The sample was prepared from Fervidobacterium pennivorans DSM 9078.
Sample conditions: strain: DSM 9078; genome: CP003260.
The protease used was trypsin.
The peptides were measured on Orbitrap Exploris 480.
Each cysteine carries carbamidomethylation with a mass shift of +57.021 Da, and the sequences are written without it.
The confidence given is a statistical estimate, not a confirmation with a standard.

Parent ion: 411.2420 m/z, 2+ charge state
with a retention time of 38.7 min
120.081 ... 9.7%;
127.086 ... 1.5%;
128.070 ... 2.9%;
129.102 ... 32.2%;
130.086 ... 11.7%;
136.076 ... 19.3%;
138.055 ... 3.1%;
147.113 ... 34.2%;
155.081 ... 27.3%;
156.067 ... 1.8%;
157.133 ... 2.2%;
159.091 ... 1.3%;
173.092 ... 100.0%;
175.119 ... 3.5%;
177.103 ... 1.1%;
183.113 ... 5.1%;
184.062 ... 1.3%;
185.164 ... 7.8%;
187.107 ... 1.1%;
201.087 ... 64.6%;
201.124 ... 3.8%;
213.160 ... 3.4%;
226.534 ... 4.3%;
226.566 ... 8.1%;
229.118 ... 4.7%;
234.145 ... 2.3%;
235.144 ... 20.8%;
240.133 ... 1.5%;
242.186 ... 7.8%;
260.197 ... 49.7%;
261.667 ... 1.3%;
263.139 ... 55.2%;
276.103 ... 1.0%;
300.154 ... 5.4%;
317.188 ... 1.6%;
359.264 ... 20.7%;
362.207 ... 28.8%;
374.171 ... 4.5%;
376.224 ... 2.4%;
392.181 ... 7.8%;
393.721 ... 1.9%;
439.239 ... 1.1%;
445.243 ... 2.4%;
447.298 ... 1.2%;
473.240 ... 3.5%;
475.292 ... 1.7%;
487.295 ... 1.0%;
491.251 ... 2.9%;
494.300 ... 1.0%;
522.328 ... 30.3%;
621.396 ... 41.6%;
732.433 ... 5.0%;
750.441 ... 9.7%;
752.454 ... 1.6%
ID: AEVYVLK
Confidence in the match: confident, 99%
Mods: none; Molecular formula: C39H64N8O11; Precursor error: -0.0 ppm; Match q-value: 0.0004; Organism: Fervidobacterium pennivorans
Fragment ions: a2+ 173.092 | b2+ 201.087 | int. VY 263.139 | y2+ 260.197 | y5+ 621.396 | y1+ 147.113 | y1-H2O+ 129.102 | y4+ 522.328 | int. VYV 362.207 | int. VY-CO 235.144 | y3+ 359.264 | Imm-Y 136.076 | y1-NH3+ 130.086 | y6+ 750.441 | int. EVY 392.181 | int. VL-CO 185.164 | y2-H2O+ 242.186 | b3+ 300.154 | y6-H2O+ 732.433 | int. EV 229.118 | int. EVY-H2O 374.171 | int. EV-CO 201.124 | int. VL 213.160 | int. EVYV 491.251 | int. YVL 376.224 | int. VYVL 475.292 | y4++ 261.667